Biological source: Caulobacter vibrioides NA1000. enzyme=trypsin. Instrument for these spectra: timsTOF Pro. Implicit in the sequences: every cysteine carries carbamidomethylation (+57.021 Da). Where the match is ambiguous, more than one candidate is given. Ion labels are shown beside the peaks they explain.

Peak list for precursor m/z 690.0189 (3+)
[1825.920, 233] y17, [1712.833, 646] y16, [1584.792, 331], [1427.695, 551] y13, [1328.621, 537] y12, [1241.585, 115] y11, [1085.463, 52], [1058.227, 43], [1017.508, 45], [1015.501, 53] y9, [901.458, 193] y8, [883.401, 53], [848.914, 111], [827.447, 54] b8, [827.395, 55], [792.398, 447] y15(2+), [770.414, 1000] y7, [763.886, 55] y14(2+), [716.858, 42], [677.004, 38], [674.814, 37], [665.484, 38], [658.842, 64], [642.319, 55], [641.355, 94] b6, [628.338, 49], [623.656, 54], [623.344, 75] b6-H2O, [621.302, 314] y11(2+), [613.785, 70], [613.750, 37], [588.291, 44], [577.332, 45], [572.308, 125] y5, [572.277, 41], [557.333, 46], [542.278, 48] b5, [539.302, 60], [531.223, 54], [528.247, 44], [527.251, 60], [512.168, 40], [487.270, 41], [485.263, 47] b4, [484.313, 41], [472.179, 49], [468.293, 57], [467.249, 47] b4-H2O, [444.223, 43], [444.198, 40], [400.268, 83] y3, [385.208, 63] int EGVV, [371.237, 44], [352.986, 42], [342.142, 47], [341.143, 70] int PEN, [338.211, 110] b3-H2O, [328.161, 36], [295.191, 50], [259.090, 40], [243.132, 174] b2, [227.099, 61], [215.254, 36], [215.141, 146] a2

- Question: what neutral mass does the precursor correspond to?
  Take the m/z, subtract 1.00728, multiply what remains by 3, and you get 2067.035 Da.

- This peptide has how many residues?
  Residues: 19.

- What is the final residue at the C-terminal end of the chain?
  K, that is, lysine.

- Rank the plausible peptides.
  ELLEGVVSPENMPTGDRPK - 99%

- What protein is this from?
  Pseudouridine synthase (CCNA_00230, A0A0H3C6A3), residues 260 to 278.

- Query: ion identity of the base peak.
  The ion y7 accounts for m/z 770.414: the last 7 residues (PTGDRPK), charge 1+.

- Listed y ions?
  y3, y5, y7, y8, y9, y11, y12, y13, y14, y15, y16 and y17.

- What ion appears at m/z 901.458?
  m/z: 901.458 | Ion: y8 | Description: the last 8 residues (MPTGDRPK), charge 1+